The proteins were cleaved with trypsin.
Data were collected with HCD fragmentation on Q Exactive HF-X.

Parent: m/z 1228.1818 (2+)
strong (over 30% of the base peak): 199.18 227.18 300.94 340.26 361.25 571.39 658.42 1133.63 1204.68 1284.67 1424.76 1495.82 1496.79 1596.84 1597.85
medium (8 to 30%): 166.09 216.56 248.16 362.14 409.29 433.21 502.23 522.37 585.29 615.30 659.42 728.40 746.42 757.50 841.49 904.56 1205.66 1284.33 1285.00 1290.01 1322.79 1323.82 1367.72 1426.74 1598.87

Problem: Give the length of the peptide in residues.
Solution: It contains 23 residues.

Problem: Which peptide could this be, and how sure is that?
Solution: {"LILFGDSITAGYANDFVSPILTK": "99%"}

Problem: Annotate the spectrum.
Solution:
199.18,a2
227.18,b2
248.16,y2
340.26,b3
361.25,y3
433.21,internal LFGD
571.39,y5
658.42,y6
728.40,b7-H2O
746.42,b7
757.50,y7
841.49,b8-H2O
904.56,y8
1133.63,y10
1204.68,y11
1367.72,y12
1424.76,y13
1495.82,y14
1596.84,y15
1597.85,y15 isotope